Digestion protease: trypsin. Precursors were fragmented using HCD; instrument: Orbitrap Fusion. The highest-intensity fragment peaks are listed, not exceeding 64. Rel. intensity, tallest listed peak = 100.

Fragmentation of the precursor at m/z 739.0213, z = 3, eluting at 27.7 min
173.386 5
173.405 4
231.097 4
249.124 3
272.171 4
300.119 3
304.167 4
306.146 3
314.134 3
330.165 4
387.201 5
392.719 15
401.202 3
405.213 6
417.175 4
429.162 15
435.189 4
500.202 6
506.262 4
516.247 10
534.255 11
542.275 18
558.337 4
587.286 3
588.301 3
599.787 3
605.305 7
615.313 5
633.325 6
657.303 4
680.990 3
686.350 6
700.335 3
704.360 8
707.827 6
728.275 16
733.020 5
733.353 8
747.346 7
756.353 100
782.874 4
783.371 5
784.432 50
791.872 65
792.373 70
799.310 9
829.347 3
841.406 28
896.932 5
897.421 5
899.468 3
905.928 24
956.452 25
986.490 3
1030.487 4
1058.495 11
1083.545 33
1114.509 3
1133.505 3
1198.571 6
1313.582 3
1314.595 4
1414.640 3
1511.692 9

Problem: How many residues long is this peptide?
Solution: Peptide length = 21 residues.

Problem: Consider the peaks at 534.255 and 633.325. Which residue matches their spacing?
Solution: The match is valine (V): gap 99.070, residue mass 99.068.

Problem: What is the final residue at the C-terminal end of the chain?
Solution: Arginine, symbol R.

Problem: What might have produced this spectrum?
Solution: VGFTEVAPTDDPSDPEGTKPR
Confidence: secure, 99%

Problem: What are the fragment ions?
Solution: 756.35 y14++, 792.37 y15++ 13C, 791.87 y15++, 784.43 y7, 1083.55 y10, 841.41 y16++, 956.45 y18++, 905.93 y17++, 542.28 y10++, 429.16 int PTDD, 392.72 y7++, 1058.50 y20++, 534.26 b5, 516.25 b5-H2O, 1511.69 y14, 733.35 prec-NH3+++, 704.36 b7, 747.35 y14-H2O++, 1198.57 y11, 633.33 b6, 405.21 b4, 686.35 b7-H2O, 707.83 y13++, 615.31 b6-H2O, 387.20 b4-H2O, 897.42 y17-NH3++, 733.02 prec-H2O+++, 558.34 y5, 272.17 y2, 657.30 y12++, 435.19 int GFTE, 506.26 a5, 304.17 b3, 231.10 int TE, 330.17 int TEV, 986.49 y9, 306.15 int GFT, 1414.64 y13, 599.79 y11++, 401.20 int TEVA, 300.12 int DPS, 314.13 int PTD, 249.12 int FT, 1114.51 b11-H2O

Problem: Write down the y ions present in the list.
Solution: y2, y5, y7, y9, y10, y11, y12, y13, y14, y15, y16, y17, y18 and y20.

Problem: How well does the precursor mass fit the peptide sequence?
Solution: Computed m/z 739.0220, giving -0.9 ppm error.

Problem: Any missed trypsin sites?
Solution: No missed cleavages.

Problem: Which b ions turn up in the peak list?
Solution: b3, b4, b5, b6 and b7.